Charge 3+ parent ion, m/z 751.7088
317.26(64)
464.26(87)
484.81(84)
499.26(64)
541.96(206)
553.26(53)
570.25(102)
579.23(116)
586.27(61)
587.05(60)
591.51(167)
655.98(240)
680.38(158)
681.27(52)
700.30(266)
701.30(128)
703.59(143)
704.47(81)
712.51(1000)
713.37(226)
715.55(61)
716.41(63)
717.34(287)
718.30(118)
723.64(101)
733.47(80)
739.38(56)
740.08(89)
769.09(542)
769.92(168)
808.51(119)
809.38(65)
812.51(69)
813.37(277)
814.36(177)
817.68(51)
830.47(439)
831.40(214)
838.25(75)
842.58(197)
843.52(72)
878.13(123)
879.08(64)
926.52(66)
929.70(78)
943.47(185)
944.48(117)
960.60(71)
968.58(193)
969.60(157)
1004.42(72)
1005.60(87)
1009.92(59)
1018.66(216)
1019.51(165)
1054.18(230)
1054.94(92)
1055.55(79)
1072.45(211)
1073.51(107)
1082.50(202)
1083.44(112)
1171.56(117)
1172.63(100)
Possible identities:
#1 IDGNVAFILEVNC[+57.0215]QTDFVAK [very high, 99%]
PTMs: carbamidomethylation on C13 | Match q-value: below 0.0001
Peak labels: 317.26: y3, 464.26: y4, 484.81: y8++, 499.26: b5, 541.96: y9++, 553.26: b6-NH3, 570.25: b6, 579.23: y5, 586.27: b11++, 591.51: y10++, 655.98: y11++, 680.38: y6, 681.27: y6 isotope, 700.30: b7-NH3, 701.30: b7-NH3 isotope, 712.51: y12++, 717.34: b7, 718.30: b7 isotope, 723.64: b13++, 769.09: y13++, 808.51: y7, 809.38: y7 isotope, 812.51: b8-H2O, 813.37: b8-NH3, 814.36: b8-NH3 isotope, 830.47: b8, 831.40: b8 isotope, 842.58: y14++, 878.13: y15++, 926.52: b9-NH3, 943.47: b9, 944.48: b9 isotope, 968.58: y8, 1018.66: b18++, 1054.18: b19++, 1055.55: b10-NH3, 1072.45: b10, 1073.51: b10 isotope, 1082.50: y9, 1083.44: y9 isotope, 1171.56: b11, 1172.63: b11 isotope

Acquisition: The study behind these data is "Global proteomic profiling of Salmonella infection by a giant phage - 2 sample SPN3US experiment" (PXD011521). Digested with trypsin. Analysis was carried out on LTQ Orbitrap Velos. Fragment masses are of low resolution, good to about 0.5 m/z.